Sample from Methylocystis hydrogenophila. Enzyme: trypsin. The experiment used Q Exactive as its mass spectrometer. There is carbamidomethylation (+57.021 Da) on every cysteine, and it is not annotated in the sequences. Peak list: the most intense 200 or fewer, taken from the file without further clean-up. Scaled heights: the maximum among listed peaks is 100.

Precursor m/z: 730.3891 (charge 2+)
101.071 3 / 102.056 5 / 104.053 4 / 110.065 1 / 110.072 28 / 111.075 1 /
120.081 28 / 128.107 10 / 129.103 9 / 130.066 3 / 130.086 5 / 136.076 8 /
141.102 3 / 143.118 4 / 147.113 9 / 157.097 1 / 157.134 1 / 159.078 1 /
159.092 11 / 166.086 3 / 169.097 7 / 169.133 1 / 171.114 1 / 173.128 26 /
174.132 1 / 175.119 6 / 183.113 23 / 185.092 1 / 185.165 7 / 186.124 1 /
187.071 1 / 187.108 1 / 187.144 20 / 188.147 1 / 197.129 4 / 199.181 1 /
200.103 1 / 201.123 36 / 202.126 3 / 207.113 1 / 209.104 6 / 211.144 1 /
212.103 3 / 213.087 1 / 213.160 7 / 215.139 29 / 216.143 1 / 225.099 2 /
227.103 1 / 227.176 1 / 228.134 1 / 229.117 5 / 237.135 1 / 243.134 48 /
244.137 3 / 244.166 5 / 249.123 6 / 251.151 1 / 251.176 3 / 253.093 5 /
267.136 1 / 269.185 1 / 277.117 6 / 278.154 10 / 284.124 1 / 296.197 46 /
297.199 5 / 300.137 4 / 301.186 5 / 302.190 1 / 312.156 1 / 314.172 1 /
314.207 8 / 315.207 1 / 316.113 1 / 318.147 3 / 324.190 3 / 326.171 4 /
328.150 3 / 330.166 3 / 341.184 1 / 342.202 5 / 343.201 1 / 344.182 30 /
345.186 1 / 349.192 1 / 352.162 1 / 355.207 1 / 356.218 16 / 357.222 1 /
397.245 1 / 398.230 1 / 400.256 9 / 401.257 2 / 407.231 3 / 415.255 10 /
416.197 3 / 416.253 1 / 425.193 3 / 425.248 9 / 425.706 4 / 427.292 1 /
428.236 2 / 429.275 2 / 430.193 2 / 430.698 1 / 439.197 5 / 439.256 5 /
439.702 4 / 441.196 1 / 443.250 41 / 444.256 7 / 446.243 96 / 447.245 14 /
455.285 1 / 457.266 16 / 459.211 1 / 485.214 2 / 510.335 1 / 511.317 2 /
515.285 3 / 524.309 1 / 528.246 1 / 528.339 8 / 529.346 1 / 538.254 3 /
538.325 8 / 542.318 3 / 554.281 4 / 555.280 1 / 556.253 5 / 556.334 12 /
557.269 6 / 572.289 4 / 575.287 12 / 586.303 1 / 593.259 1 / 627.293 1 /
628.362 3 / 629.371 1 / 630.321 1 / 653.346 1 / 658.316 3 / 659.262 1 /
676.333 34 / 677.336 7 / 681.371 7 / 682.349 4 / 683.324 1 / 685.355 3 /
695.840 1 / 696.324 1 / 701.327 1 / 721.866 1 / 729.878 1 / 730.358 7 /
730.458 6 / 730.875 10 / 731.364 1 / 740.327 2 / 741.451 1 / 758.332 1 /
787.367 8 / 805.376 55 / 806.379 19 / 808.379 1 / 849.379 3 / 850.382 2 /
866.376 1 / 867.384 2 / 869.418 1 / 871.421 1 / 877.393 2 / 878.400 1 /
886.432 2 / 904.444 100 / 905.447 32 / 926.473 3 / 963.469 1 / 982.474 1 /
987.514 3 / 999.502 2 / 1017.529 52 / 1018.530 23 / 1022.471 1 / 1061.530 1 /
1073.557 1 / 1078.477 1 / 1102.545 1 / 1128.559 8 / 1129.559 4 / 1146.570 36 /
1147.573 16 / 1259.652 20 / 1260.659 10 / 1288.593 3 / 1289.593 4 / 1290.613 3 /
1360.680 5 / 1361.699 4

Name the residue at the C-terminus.
The residue is lysine (K).

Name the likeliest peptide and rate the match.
{"VTLEIVETEPAMK": "very strong"}

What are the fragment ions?
E immonium (102.056), M immonium (104.053), y1-H2O (129.103), y1-NH3 (130.086), int(PA-CO) (141.102), y1 (147.113), int(PA) (169.097), a2 (173.128), a2 M+1 (174.132), b2-H2O (183.113), int(IV-CO) (185.165), int(TL-CO) (187.144), int(TL-CO) M+1 (188.147), int(TL-H2O) (197.129), b2 (201.123), b2 M+1 (202.126), int(IV) (213.160), int(TL) (215.139), int(TL) M+1 (216.143), int(EP) (227.103), int(VE) (229.117), int(LE) (243.134), int(LE) M+1 (244.137), y2 (278.154), b3-H2O (296.197), b3-H2O M+1 (297.199), int(PAM) (300.137), int(VET-H2O) (312.156), b3 (314.207), b3 M+1 (315.207), int(EIV-H2O) (324.190), int(TLE-H2O) (326.171), int(TEP) (328.150), int(VET) (330.166), int(EIV) (342.202), int(TLE) (344.182), int(TLE) M+1 (345.186), y3 (349.192), int(LEI) (356.218), int(LEI) M+1 (357.222), a4 (415.255), y4-H2O (428.236), b4 (443.250), b4 M+1 (444.256), y4 (446.243), y4 M+1 (447.245), int(LEIV) (455.285), int(TLEI) (457.266), int(VETE) (459.211), a5 (528.339), a5 M+1 (529.346), b5-H2O (538.325), b5 (556.334), y5-H2O (557.269), y5 (575.287), y6-H2O (658.316), y6 (676.333), y6 M+1 (677.336), y7-H2O (787.367), y7 (805.376), y7 M+1 (806.379), y8-H2O (886.432), y8 (904.444), y8 M+1 (905.447), y9 (1017.529), y9 M+1 (1018.530), y10-H2O (1128.559), y10-H2O M+1 (1129.559), y10 (1146.570), y10 M+1 (1147.573), y11 (1259.652), y11 M+1 (1260.659)

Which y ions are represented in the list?
y1, y2, y3, y4, y5, y6, y7, y8, y9, y10 and y11.

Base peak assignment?
The peak at m/z 904.444 is assigned to y8, which represents the last 8 residues (VETEPAMK), charge 1+.